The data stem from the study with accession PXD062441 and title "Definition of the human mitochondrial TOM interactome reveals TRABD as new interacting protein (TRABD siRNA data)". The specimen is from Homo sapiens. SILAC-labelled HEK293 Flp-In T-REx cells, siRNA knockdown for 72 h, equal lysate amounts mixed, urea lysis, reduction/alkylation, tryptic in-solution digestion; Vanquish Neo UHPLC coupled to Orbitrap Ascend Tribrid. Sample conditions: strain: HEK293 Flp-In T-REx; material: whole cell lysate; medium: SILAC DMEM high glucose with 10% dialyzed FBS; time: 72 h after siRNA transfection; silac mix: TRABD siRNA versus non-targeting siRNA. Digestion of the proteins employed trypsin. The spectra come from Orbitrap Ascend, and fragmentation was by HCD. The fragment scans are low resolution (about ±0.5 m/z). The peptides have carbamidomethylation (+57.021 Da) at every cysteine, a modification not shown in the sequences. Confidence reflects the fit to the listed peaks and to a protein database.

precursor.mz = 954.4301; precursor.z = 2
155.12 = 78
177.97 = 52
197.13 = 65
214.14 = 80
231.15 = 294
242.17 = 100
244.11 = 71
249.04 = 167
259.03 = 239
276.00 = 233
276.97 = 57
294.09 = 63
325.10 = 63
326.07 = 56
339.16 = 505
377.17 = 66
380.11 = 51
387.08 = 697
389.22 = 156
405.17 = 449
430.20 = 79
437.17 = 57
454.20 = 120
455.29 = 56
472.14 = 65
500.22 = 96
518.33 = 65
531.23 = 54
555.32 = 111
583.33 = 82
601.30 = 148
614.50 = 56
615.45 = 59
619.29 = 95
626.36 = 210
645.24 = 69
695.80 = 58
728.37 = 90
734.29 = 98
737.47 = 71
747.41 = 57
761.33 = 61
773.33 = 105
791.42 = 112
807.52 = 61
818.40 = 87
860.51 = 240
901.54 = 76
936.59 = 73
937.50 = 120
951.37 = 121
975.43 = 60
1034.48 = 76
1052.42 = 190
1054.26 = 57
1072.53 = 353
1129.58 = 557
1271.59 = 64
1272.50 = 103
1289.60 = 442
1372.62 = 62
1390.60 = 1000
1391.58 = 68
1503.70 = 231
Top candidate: EFQITCGPDSFATDPSK[+8.0142], near certain
Formula: C76[13C]6H122N18[15N]2O30S
Precursor error: -2.2 ppm
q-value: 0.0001
Protein: Presequence protease, mitochondrial (PITRM1, Q5JRX3)
Residues: 308-324
Species: Homo sapiens
Precursor neutral mass: 1906.846 Da
Order taken from the database: E1-Q3
Fragment annotation: 155.12 (y1+), 242.17 (y2+), 249.04 (a2+), 259.03 (b2-H2O+), 339.16 (y3+), 377.17 (a3+), 387.08 (b3-H2O+), 405.17 (b3+), 437.17 (y4-NH3+), 454.20 (y4+), 500.22 (b4-H2O+), 518.33 (b4+), 555.32 (y5+), 601.30 (b5-H2O+), 619.29 (b5+), 626.36 (y6+), 645.24 (y12++), 695.80 (y13++), 761.33 (b6-H2O+), 773.33 (y7+), 807.52 (y15-H2O++), 818.40 (b7-H2O+), 860.51 (y8+), 975.43 (y9+), 1072.53 (y10+), 1129.58 (y11+), 1271.59 (y12-H2O+), 1272.50 (y12-NH3+), 1289.60 (y12+), 1372.62 (y13-H2O+), 1390.60 (y13+), 1391.58 (y13+ isotope), 1503.70 (y14+)